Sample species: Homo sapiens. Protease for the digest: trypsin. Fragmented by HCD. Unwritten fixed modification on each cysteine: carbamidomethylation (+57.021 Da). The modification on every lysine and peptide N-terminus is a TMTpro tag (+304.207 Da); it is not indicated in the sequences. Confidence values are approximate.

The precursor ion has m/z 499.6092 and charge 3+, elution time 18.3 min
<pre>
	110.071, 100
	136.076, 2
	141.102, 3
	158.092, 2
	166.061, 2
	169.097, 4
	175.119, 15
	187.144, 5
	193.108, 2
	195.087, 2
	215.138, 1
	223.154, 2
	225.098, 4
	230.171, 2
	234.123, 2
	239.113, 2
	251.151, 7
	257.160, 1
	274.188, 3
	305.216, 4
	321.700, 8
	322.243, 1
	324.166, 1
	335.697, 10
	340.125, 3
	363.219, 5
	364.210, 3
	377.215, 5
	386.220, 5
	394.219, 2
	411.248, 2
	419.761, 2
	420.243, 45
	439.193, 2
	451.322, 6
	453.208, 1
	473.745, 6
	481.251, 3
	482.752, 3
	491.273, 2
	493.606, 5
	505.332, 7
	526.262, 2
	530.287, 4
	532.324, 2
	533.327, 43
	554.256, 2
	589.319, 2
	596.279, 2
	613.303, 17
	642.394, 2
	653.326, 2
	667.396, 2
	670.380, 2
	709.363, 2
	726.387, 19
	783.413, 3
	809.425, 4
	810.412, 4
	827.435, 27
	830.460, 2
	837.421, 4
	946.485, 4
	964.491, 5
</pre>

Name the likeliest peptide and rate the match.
{"DLHTLDSHVR": "firm, 99%"}

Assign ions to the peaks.
110.071 H immonium | 158.092 y1-NH3 | 175.119 y1 | 187.144 TL-CO internal | 215.138 TL internal | 223.154 LH-CO internal | 225.098 SH internal | 239.113 HT internal | 251.151 LH internal | 257.160 y2-NH3 | 274.188 y2 | 305.216 intact tag | 324.166 SHV internal | 335.697 b3²⁺ | 340.125 DSH internal | 377.215 b4-H2O²⁺ | 386.220 b4²⁺ | 394.219 y3-NH3 | 411.248 y3 | 420.243 b1 | 439.193 DSHV internal | 453.208 LDSH internal | 473.745 y8-H2O²⁺ | 481.251 y4-NH3 | 482.752 y8²⁺ | 491.273 b6-H2O²⁺ | 493.606 p-H2O³⁺ | 505.332 a2 | 530.287 y9-H2O²⁺ | 533.327 b2 | 596.279 y5-NH3 | 613.303 y5 | 642.394 a3 | 670.380 b3 | 709.363 y6-NH3 | 726.387 y6 | 809.425 y7-H2O | 810.412 y7-NH3 | 827.435 y7 | 946.485 y8-H2O | 964.491 y8

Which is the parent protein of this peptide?
E3 ubiquitin-protein ligase UBR4 (UBR4, Q5T4S7), residues 3229 to 3238.